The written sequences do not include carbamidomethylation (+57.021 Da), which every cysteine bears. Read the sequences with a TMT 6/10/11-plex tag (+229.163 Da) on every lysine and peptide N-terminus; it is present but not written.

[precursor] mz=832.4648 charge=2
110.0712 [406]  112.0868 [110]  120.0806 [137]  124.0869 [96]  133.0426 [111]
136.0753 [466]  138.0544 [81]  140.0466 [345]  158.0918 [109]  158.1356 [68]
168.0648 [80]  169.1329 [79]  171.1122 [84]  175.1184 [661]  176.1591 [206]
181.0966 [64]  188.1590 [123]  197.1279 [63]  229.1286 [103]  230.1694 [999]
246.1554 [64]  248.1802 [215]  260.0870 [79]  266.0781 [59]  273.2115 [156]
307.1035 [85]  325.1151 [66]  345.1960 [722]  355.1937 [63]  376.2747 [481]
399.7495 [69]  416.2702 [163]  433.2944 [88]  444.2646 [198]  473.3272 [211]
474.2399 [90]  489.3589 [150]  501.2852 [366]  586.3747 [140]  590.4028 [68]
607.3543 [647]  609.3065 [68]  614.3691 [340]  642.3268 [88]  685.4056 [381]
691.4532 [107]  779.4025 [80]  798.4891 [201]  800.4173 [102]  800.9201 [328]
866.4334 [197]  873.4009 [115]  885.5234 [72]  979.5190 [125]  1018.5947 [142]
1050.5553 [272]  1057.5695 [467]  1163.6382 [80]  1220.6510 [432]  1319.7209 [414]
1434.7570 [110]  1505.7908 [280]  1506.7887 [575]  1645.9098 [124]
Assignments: [(175.1184, "y1"), (246.1554, "y2"), (607.3543, "y5"), (779.4025, "y7"), (866.4334, "y8"), (979.5190, "y9"), (1050.5553, "y10"), (1163.6382, "y11"), (345.1960, "b1"), (444.2646, "b2"), (501.2852, "b3"), (614.3691, "b4"), (685.4056, "b5"), (798.4891, "b6"), (885.5234, "b7"), (1057.5695, "b9"), (158.0918, "y1-NH3"), (229.1286, "y2-NH3"), (416.2702, "a2"), (586.3747, "a4"), (171.1122, "int. GI"), (260.0870, "int. SGD"), (112.0868, "immonium R-NH3"), (136.0753, "immonium Y"), (230.1694, "tag ion")]
Likeliest peptide: DVGIAISGDYVVAR, secure
From protein: SCP domain-containing protein (NEMVEDRAFT_v1g188590, A7SDQ2) | Residues: 96-109 | Species: Nematostella vectensis | Measured neutral mass: 1662.915 Da

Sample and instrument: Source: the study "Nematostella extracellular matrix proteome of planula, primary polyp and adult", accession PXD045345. The biological material was derived from Nematostella vectensis. Recorded for this sample: material: decellularized mesoglea (extracellular matrix). Cleavage enzyme: trypsin. Which instrument? Q Exactive.